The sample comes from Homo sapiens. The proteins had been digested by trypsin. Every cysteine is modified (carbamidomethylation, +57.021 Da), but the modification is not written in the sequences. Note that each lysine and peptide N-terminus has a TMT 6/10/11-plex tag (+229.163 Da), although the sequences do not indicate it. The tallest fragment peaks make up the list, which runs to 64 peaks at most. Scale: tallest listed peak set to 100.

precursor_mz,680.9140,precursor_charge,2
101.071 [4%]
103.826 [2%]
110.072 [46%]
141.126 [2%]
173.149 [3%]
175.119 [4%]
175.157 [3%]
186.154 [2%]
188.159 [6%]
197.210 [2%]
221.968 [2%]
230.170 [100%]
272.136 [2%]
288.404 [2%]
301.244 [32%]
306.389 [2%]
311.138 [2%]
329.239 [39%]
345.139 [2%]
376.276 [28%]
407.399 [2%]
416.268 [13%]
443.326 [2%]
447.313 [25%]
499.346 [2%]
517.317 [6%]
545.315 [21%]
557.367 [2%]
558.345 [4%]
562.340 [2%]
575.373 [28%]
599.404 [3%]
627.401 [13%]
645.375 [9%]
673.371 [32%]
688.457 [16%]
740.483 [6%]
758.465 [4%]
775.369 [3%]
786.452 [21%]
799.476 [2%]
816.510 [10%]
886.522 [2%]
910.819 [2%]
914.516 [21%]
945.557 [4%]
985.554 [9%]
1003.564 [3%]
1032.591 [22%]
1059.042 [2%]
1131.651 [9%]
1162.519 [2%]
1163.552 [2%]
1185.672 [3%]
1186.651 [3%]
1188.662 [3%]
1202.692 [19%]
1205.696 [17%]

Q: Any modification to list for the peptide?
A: None.

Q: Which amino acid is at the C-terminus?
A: K, lysine.

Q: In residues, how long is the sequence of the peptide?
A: A total of 8 residues.

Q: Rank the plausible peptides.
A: VSEQLQAK (confidence 0.99)

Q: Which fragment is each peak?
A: 230.17 = tag ion; 329.24 = b1; 673.37 = b4; 301.24 = a1; 376.28 = y1; 575.37 = y3; 447.31 = y2; 1032.59 = y7; 786.45 = b5; 914.52 = b6; 545.32 = b3; 688.46 = y4; 416.27 = b2; 816.51 = y5; 985.55 = b7; 645.38 = a4; 517.32 = a3; 758.47 = a5; 558.35 = y3-17; 945.56 = y6; 101.07 = immonium Q; 886.52 = a6; 345.14 = int SEQ

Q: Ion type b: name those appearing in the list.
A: b1, b2, b3, b4, b5, b6 and b7.